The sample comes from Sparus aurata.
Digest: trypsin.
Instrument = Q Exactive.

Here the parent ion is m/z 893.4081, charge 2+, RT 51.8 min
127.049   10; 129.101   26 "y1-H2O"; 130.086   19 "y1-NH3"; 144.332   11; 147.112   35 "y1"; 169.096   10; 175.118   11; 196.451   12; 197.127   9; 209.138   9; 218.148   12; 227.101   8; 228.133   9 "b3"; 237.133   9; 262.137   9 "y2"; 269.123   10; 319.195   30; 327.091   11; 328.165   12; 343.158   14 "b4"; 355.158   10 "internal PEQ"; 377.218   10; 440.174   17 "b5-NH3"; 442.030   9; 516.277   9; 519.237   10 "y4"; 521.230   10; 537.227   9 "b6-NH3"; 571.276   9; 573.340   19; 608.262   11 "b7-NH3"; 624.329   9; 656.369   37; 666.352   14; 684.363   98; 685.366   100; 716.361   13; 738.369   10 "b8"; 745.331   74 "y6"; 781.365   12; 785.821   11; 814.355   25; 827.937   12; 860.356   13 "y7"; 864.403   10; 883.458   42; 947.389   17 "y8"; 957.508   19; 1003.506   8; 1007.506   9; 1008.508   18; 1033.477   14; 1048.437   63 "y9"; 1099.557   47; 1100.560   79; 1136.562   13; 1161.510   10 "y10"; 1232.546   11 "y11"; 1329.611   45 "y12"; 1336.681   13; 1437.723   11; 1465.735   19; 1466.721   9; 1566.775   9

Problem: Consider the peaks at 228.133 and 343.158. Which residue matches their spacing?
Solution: The gap equals 115.025 and corresponds to aspartate (D), which has a residue mass of 115.027.

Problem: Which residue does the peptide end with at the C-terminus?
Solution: It is lysine (K).

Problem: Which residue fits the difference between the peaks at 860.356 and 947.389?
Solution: The spacing comes out at 87.033. That corresponds to serine (S), residue mass 87.032.

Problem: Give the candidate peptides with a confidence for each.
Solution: GGIDNPAITSDPEQEDK (near certain)
Further peaks fit a co-eluting peptide: EREVGIPPEQSLETAK/2 at m/z 891.96, with y2 218.148 | y3 319.195 | b5 571.276 | b6 684.363 | b9 1007.506 | y10 1099.557